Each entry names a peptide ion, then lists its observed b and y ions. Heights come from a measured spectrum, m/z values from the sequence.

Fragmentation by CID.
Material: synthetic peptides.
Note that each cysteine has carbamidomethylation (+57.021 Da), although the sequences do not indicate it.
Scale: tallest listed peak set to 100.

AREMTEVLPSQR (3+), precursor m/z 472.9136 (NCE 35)
175.1190 1 = y1 / 228.1455 2 = b2 /
244.6179 23 = b4 2+ / 300.6768 9 = y5 2+ /
303.1775 1 = y2 / 350.2110 3 = y6 2+ /
359.6631 1 = b6 2+ / 390.2096 5 = y3 /
409.1973 23 = b7 2+ / 414.7323 2 = y7 2+ /
465.7393 61 = b8 2+ / 487.2623 100 = y4 /
488.2286 24 = b4 / 514.2657 2 = b9 2+ /
600.3464 11 = y5 / 699.4148 2 = y6 /
718.3188 4 = b6 / 817.3873 17 = b7 /
930.4713 8 = b8

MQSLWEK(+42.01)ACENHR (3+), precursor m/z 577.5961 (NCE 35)
260.1064 8 = b2 / 312.1779 1 = y2 /
347.1384 1 = b3 / 478.7220 1 = y7 2+ /
543.2433 3 = y8 2+ / 555.2634 1 = y4 /
636.2830 6 = y9 2+ / 692.8250 5 = y10 2+ /
715.2940 1 = y5 / 736.3410 100 = y11 2+ /
800.3702 16 = y12 2+

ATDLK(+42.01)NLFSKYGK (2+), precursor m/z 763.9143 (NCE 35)
288.1190 10 = b3 / 343.1794 2 = b6 2+ /
367.1976 27 = y3 / 401.2031 11 = b4 /
421.7422 1 = y7 2+ / 473.2556 5 = b8 2+ /
495.2926 16 = y4 / 563.8164 21 = y9 2+ /
571.3086 19 = b5 / 582.3246 37 = y5 /
620.3585 66 = y10 2+ / 662.3508 15 = b11 2+ /
677.8719 49 = y11 2+ / 685.3515 6 = b6 /
690.8615 13 = b12 2+ / 728.3958 20 = y12 2+ /
729.3930 59 = y6 / 798.4356 14 = b7 /
842.4771 33 = y7 / 945.5040 16 = b8 /
956.5200 100 = y8 / 1032.5360 6 = b9 /
1126.6255 49 = y9 / 1160.6310 8 = b10 /
1239.7096 4 = y10 / 1323.6943 30 = b11 /
1354.7366 5 = y11 / 1380.7158 33 = b12 /
1455.7842 1 = y12

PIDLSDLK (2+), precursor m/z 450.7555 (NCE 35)
147.1128 6 = y1 / 211.1441 17 = b2 /
260.1969 79 = y2 / 326.1711 12 = b3 /
375.2238 4 = y3 / 402.2291 2 = y7 2+ /
439.2551 15 = b4 / 462.2558 5 = y4 /
526.2871 4 = b5 / 575.3399 10 = y5 /
641.3141 85 = b6 / 690.3668 100 = y6 /
754.3981 3 = b7 / 803.4509 13 = y7